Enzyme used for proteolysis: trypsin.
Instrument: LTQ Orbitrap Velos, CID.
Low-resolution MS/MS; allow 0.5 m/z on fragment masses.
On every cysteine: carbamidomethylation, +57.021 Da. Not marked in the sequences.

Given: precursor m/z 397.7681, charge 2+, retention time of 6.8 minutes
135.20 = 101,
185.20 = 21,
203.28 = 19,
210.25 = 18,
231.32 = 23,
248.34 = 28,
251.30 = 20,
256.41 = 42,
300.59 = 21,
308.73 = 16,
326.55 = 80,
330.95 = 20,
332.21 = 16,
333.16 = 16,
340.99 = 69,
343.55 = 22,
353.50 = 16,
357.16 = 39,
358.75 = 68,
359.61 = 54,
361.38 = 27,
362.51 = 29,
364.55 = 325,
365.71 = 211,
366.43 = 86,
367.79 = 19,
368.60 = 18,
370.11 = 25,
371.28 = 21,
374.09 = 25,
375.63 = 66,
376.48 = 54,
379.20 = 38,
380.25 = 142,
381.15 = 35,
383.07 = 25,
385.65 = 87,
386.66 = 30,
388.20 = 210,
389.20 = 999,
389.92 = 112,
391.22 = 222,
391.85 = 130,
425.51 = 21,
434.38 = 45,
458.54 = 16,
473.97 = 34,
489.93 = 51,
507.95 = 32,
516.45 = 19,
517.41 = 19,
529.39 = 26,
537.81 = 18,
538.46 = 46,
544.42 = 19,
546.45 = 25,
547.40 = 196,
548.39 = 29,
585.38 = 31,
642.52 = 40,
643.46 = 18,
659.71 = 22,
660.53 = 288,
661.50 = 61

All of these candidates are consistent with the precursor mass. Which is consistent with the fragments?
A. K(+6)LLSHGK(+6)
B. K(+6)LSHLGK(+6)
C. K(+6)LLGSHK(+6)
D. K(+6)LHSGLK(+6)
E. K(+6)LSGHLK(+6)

Which one? A, K(+6)LLSHGK(+6). For the b and y ions, the match counts are 9 for A, 7 for B, 7 for C, 7 for D and 7 for E.

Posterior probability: 95%
Ions assigned:
  389.20 prec-H2O++
  660.53 y6
  547.40 y5
  135.20 y1-H2O
  661.50 y6 iso1
  434.38 y4
  585.38 b5
  548.39 y5 iso1
  248.34 b2
  361.38 b3
  529.39 y5-H2O
  231.32 b2-NH3